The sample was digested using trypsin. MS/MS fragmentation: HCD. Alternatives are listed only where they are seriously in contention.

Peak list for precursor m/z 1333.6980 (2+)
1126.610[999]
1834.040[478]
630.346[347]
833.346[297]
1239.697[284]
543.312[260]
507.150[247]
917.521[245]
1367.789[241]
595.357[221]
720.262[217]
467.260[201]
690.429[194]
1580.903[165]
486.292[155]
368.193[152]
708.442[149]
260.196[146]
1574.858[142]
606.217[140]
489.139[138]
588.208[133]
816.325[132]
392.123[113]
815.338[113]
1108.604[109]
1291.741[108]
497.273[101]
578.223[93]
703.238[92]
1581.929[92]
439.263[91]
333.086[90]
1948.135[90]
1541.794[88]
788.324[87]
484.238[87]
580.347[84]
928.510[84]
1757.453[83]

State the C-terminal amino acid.
It is lysine (K).

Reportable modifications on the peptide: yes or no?
Yes, it has carbamidomethylation on C4.

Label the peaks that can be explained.
260.20 y2+; 486.29 y4+; 543.31 y5+; 630.35 y6+; 928.51 y9+; 1126.61 y11+; 1239.70 y12+; 1367.79 y13+; 1580.90 y15+; 1834.04 y18+; 917.52 y18++; 392.12 b4+; 507.15 b5+; 606.22 b6+; 720.26 b7+; 833.35 b8+; 1108.60 y11-H2O+; 489.14 b5-H2O+; 588.21 b6-H2O+; 703.24 b7-NH3+; 815.34 b8-H2O+; 816.33 b8-NH3+; 578.22 a6+; 333.09 internal-GC(+57.02)D; 368.19 internal-PGVN; 467.26 internal-PGVNV; 497.27 internal-PTGQI; 595.36 internal-PGVNVK

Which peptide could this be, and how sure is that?
SSGC(+57.02)DVNLPGVNVKLPTGQISGPEIK
Est. probability: 99%

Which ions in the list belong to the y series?
y2, y4, y5, y6, y9, y11, y12, y13, y15 and y18.

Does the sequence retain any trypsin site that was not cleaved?
Total missed: 1 (after K14).